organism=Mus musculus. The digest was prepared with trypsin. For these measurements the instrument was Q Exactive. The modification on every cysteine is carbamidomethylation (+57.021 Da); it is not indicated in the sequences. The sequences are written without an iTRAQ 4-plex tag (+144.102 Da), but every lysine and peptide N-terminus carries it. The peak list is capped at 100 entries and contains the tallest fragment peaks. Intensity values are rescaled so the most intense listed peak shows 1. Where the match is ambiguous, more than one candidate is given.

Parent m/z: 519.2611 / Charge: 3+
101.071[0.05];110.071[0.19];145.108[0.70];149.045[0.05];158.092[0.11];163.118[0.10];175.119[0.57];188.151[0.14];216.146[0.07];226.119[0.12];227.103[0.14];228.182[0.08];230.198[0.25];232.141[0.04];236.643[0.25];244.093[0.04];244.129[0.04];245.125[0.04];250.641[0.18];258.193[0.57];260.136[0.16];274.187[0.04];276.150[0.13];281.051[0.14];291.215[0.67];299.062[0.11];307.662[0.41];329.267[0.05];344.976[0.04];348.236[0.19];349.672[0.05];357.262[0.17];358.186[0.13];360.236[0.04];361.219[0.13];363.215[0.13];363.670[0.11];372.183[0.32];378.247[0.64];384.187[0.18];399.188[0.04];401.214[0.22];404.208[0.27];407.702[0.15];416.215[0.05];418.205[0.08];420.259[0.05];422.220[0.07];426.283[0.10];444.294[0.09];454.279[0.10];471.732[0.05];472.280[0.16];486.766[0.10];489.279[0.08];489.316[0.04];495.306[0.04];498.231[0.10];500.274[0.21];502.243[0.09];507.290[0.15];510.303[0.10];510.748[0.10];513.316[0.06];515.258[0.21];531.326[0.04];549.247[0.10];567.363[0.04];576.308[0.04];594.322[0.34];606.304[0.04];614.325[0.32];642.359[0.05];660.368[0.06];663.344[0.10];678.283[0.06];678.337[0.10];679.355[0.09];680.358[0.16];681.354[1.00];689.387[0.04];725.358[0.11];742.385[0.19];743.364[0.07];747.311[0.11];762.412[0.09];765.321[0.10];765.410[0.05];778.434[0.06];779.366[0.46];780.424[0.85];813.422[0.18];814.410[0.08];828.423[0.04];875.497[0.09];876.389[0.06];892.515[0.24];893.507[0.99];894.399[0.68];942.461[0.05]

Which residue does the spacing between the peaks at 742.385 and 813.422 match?
A gap of 71.037 fits alanine (A), residue mass 71.037.

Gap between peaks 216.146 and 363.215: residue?
The gap is 147.069, which matches phenylalanine (F), residue mass 147.068.

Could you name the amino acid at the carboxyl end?
Arginine, R.

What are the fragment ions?
y1	175.119
y3	401.214
y4	515.258
y6	742.385
y7	813.422
b1	216.146
b2	363.215
b3	500.274
b3(2+)	250.641
b4(2+)	307.662
b5	743.364
b5(2+)	372.183
b6(2+)	407.702
b7	942.461
b7(2+)	471.732
y1-NH3	158.092
y3-NH3	384.187
y4-NH3	498.231
b5-NH3(2+)	363.670
b6-NH3(2+)	399.188
a1	188.151
a3	472.280
immonium Q	101.071
immonium H	110.071
tag ion	145.108

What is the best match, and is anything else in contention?
AFHNEAQVNPER
Posterior probability: 99%

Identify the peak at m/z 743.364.
The peak at m/z 743.364 belongs to b5, i.e. the first 5 residues (AFHNE), charge 1+.